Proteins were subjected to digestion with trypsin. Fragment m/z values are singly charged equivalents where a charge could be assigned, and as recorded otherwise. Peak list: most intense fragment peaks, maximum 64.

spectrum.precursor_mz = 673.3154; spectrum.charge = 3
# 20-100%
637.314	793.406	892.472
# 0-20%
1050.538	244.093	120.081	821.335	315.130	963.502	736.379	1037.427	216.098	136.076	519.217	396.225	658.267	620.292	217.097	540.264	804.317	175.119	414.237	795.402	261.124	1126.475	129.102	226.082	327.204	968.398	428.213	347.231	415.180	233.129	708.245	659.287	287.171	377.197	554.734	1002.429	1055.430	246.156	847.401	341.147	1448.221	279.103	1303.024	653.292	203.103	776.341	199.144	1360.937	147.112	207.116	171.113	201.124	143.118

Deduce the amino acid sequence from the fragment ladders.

A neutral mass of 2016.924 Da follows from the precursor at m/z 673.3154 with charge 3+.

The y-ion series, read from the C-terminus, with a start of 19.018 (water plus a proton):
y1 175.119: +156.101 = R
y2 246.156: +71.037 = A
y3 377.197: +131.041 = M
y4 540.264: +163.067 = Y
y5 637.314: +97.050 = P
y6 736.379: +99.065 = V
y7 793.406: +57.027 = G
y8 892.472: +99.066 = V
y9 963.502: +71.030 = A
y10 1050.538: +87.036 = S
Last y ion to whole peptide (MH+): 967.39 = an open gap

Series: b; read from: N-terminus; start: a proton (1.007):
b2 244.093: +243.086 = a gap that fits D + Q, or E + N, or G + W (order open)
b3 315.130: +71.037 = A
b4 428.213: +113.083 = L/I
b6 658.267: +230.054 = possibly D + D
b7 821.335: +163.068 = Y
b8 968.398: +147.063 = F
b9 1055.430: +87.032 = S
b10 1126.475: +71.045 = A

What the steps support is {243.086}AL{230.054}YFSAVGVPYMAR; they leave the rest open. Mass does not tell L from I, so L stands for either.

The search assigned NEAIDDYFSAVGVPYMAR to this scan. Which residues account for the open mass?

Gap 243.086 -> NE (243.086)
Gap 230.054 -> DD (230.054)
Calculated mass 2016.925 Da; observed 2016.924 Da.

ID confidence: 99%
Peak assignments:
| m/z | ion |
|---|---|
| 120.081 | imm(F) |
| 136.076 | imm(Y) |
| 143.118 | int(AV-CO) |
| 171.113 | int(AV) |
| 175.119 | y1 |
| 216.098 | a2 |
| 226.082 | b2-H2O |
| 233.129 | int(PY-CO) |
| 244.093 | b2 |
| 246.156 | y2 |
| 261.124 | int(PY) |
| 315.130 | b3 |
| 327.204 | int(AVGV) |
| 377.197 | y3 |
| 415.180 | int(AIDD) |
| 428.213 | b4 |
| 540.264 | y4 |
| 620.292 | y5-NH3 |
| 637.314 | y5 |
| 658.267 | b6 |
| 736.379 | y6 |
| 793.406 | y7 |
| 804.317 | b7-NH3 |
| 821.335 | b7 |
| 892.472 | y8 |
| 963.502 | y9 |
| 968.398 | b8 |
| 1037.427 | b9-H2O |
| 1050.538 | y10 |
| 1055.430 | b9 |
| 1126.475 | b10 |